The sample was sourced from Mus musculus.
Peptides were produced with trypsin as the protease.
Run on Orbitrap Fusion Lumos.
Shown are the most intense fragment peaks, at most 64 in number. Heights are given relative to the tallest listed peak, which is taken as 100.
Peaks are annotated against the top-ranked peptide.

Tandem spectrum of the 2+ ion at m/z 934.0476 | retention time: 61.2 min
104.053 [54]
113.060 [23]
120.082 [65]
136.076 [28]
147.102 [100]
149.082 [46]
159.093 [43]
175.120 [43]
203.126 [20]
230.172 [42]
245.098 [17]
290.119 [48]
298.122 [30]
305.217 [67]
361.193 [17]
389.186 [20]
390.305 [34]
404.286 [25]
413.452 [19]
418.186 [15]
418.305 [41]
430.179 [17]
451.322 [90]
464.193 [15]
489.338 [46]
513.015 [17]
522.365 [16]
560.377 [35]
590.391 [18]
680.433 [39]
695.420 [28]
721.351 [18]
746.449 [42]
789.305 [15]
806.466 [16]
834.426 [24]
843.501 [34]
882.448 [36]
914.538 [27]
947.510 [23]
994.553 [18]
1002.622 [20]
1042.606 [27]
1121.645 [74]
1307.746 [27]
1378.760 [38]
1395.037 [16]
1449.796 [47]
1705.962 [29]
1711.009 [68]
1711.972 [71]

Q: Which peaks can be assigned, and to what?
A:
  175.120 y1
  695.420 y5
  1121.645 y9
  1378.760 y11
  1449.796 y12
  418.305 b1
  489.338 b2
  560.377 b3
  746.449 b4
  843.501 b5
  806.466 y6-H2O
  390.305 a1
  120.082 imm(F)
  159.093 imm(W)
  305.217 cleaved tag

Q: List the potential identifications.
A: [+304.2071]-IAAWPISEFFLIR (high, 99%)

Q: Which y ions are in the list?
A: y1, y5, y9, y11 and y12.

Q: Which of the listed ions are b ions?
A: b1, b2, b3, b4 and b5.

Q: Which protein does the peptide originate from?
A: Dolichyldiphosphatase 1 (Dolpp1, Q9JMF7), residues 194 to 206.